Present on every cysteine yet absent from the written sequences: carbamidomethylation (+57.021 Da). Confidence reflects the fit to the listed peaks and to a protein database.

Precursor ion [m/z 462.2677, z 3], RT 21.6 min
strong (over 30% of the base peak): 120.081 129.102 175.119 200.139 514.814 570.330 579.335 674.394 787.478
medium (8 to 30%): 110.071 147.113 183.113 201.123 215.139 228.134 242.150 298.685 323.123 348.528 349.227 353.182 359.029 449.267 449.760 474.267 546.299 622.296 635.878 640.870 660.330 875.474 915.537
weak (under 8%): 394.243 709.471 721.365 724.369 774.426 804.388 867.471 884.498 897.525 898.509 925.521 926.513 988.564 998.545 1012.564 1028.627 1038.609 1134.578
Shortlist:
1. NLELQLKENKR [99%]
Calculated mass: 1383.7834 Da
Intensity explained: 54%
Bonds covered: 8 of 10
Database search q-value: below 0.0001
From protein: CAP-Gly domain-containing linker protein 1 (CLIP1, P30622)
Position in protein: 1289-1299
Species: Homo sapiens
Neutral mass: 1383.781 Da
Stretches of unproven order: E8-K10
Peak annotations: {"175.119": "y1", "546.299": "y4", "674.394": "y5", "787.478": "y6", "394.243": "y6^2+", "915.537": "y7", "1028.627": "y8", "514.814": "y8^2+", "579.335": "y9^2+", "635.878": "y10^2+", "228.134": "b2", "897.525": "y7-18", "898.509": "y7-17", "449.267": "y7-18^2+", "449.760": "y7-17^2+", "570.330": "y9-18^2+", "200.139": "a2", "242.150": "internal LQ"}

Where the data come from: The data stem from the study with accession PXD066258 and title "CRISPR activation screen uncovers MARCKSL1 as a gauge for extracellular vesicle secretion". Sample origin: Homo sapiens. Enzyme: trypsin. Precursor fragmentation: HCD.